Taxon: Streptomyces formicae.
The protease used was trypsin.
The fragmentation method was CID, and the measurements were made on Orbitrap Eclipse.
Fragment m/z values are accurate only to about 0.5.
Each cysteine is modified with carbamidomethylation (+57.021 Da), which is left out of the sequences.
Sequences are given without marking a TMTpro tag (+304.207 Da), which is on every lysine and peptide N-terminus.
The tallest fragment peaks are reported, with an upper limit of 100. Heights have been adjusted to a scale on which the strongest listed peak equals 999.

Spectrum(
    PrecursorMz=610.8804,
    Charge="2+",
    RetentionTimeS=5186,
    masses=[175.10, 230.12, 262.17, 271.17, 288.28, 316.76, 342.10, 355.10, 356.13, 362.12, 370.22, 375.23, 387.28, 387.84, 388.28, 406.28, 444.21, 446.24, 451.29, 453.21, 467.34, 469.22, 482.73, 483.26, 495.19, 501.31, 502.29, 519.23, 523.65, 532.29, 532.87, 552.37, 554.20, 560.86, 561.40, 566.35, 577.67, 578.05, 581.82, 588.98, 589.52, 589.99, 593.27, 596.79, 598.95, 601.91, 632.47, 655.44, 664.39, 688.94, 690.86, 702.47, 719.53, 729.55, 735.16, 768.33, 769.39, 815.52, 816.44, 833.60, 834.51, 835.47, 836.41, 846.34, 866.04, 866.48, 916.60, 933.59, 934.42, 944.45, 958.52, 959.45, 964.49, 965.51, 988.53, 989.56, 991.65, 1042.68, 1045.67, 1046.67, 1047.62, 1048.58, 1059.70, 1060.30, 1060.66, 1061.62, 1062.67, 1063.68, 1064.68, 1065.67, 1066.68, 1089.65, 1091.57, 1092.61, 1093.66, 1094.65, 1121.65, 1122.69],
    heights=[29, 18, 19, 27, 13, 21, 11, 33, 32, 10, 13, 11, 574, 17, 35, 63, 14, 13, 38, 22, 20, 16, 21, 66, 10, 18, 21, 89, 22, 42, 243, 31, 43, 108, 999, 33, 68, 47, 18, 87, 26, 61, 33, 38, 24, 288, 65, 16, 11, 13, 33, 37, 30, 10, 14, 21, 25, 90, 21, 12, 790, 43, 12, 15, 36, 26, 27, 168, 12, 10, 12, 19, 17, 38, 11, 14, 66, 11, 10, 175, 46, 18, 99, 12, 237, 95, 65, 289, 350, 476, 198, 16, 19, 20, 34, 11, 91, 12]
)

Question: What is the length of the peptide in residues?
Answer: Number of residues: 8.

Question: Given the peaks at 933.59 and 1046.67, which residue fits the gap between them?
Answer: Observed difference: 113.08. Matching residue: leucine or isoleucine (L/I). Residue mass: 113.08.

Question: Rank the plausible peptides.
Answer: TLLSDVLR, probability 99%

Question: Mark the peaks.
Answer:
175.10  y1
271.17  y2-NH3
387.28  y3
406.28  b1
502.29  y4
519.23  b2
601.91  p-H2O(2+)
632.47  b3
702.47  y6
719.53  b4
815.52  y7
834.51  b5
835.47  b5 iso1
933.59  b6
934.42  b6 iso1
1046.67  b7
1047.62  b7 iso1

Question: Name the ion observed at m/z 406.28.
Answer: For m/z 406.28, the assignment is b1: the first residue (T), charge 1+.